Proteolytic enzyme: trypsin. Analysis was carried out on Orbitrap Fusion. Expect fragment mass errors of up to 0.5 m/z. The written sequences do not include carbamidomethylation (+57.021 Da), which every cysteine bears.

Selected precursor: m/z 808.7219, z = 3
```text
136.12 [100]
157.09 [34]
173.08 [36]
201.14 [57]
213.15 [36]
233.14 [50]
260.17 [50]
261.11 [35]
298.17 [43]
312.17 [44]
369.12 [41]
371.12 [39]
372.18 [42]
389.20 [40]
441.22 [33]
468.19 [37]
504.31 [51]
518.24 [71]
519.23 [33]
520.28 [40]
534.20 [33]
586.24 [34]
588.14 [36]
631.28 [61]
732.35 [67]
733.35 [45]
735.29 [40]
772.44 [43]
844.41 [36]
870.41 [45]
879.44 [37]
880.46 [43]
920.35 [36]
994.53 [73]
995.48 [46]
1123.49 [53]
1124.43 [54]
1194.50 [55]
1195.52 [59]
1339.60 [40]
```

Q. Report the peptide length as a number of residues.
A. 21 residues long.

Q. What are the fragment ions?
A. y2+ = 260.17 | y3+ = 389.20 | y4+ = 518.24 | y5+ = 631.28 | y6+ = 732.35 | y7+ = 879.44 | y8+ = 994.53 | y9+ = 1123.49 | y10+ = 1194.50 | b9+ = 920.35 | a2+ = 233.14 | Y immonium = 136.12 | y4+ M+1 = 519.23 | y8+ M+1 = 995.48

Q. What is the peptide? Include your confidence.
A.
1. FLDGVETTGYFAEDFTLEEIK	very strong, 99%

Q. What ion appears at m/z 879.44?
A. m/z 879.44 is labelled y7+, which refers to the last 7 residues (FTLEEIK), charge 1+.

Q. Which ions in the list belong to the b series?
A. b9.